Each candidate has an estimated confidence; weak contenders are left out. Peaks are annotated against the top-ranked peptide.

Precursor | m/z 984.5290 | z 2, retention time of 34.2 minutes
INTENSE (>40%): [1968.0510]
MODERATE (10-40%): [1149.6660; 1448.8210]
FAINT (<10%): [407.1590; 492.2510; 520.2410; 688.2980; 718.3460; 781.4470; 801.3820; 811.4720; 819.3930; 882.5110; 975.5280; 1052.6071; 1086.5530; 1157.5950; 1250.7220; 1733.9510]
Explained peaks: y7 811.47; y8 882.51; y10 1052.61; y11 1149.67; y12 1250.72; y14 1448.82; y15^2+ 781.45; y17 1733.95; b4 407.16; b5 520.24; b7 718.35; b8 819.39; b11 1086.55; b12 1157.60; b8-18 801.38; a5 492.25; parent-18^2+ 975.53; parent 1968.05
Suggested sequence: SFGDLPTTPAVAPTLEPVR
How sure: strong, 90%
Elemental formula: C89H142N22O28; Calculated mass: 1967.0364 Da; Error: +3.6 ppm; Matched intensity: 99%; Backbone bonds with an ion: 8 of 18; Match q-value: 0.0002; Residues the ladder does not order: S1-F2, G3-D4, P6-T7, A10-V11, P13-R19

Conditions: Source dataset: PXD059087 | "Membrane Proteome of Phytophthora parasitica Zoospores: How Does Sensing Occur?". The sample was prepared from Phytophthora nicotianae. Sample details: material: zoospore flagella membrane fraction; time: zoospore stage; medium: V8 liquid medium, then 2% water agar for 7 days, zoospores released in water; extract: membrane-enriched (Mem-PER), SDS-PAGE gel band in-gel tryptic digest. Peptides were generated by digestion with trypsin. Spectrometer: timsTOF Pro.